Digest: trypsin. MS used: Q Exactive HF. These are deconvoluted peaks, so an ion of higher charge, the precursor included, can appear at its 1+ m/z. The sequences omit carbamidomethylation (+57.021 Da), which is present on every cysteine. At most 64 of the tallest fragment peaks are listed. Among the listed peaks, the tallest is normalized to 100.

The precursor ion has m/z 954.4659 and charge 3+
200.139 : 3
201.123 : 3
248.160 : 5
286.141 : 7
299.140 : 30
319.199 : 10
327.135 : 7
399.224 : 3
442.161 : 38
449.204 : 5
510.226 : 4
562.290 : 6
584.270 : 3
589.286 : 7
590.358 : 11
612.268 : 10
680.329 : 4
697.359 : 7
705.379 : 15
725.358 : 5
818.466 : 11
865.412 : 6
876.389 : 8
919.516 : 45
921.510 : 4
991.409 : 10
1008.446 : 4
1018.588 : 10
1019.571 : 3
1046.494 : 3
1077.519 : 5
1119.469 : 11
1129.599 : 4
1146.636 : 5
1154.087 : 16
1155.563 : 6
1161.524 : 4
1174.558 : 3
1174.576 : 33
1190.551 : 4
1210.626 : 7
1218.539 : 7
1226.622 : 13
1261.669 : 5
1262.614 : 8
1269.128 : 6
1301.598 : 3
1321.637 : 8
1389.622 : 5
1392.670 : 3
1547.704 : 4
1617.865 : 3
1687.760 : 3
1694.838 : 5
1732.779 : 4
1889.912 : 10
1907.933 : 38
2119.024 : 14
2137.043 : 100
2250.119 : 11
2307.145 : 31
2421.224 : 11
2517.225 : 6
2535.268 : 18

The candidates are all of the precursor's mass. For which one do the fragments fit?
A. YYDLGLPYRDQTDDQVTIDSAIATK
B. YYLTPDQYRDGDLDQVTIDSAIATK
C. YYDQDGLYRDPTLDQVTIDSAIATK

A (YYDLGLPYRDQTDDQVTIDSAIATK). Matched fragment ions of the b and y series: 19 for A, 11 for B and 13 for C.

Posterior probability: 99%
Peak assignments: 201.123 is internal VT; 248.160 is y2; 286.141 is internal DLG; 299.140 is a2; 319.199 is y3; 327.135 is b2; 399.224 is internal DLGL; 442.161 is b3; 449.204 is internal YDLG; 562.290 is b9-H2O(2+); 584.270 is a5; 590.358 is y6; 612.268 is b5; 680.329 is y13-NH3(2+); 697.359 is a6; 705.379 is y7; 725.358 is b6; 818.466 is y8; 919.516 is y9; 1018.588 is y10; 1129.599 is y11-NH3; 1146.636 is y11; 1154.087 is y21(2+); 1210.626 is y22(2+); 1261.669 is y12; 2119.024 is y19-H2O; 2137.043 is y19; 2250.119 is y20; 2307.145 is y21; 2517.225 is y23-H2O; 2535.268 is y23